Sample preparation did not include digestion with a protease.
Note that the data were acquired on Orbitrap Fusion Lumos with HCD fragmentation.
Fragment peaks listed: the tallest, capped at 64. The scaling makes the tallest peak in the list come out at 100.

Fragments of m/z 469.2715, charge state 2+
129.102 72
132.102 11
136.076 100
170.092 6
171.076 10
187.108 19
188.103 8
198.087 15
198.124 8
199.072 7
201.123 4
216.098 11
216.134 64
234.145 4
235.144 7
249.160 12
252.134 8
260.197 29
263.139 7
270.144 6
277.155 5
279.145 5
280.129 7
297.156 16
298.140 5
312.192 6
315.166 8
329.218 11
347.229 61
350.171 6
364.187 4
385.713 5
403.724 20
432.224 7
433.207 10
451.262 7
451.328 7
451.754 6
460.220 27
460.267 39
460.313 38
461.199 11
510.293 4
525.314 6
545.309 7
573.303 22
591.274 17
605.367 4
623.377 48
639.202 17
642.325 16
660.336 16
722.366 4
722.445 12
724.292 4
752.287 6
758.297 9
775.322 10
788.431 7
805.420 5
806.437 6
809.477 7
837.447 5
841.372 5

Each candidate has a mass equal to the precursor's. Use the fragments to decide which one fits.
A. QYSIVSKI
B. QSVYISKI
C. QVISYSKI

It is B, QSVYISKI.

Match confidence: 99%
Assigned peaks:
132.102: y1
136.076: Y immonium
187.108: internal SV
188.103: a2
198.087: b2-18
198.124: internal SK-18
199.072: b2-17
201.123: internal IS
216.098: b2
216.134: internal SK
235.144: internal VY-28
249.160: internal YI-28
260.197: y2
263.139: internal VY
277.155: internal YI
297.156: b3-18
298.140: b3-17
312.192: y5(2+)
315.166: b3
329.218: y3-18
347.229: y3
350.171: internal SVY
364.187: internal YIS
403.724: b7(2+)
460.220: b4-18
460.267: p-18(2+)
460.313: y4
461.199: b4-17
573.303: b5-18
605.367: y5-18
623.377: y5
660.336: b6-18
722.445: y6
788.431: b7-18
806.437: b7
809.477: y7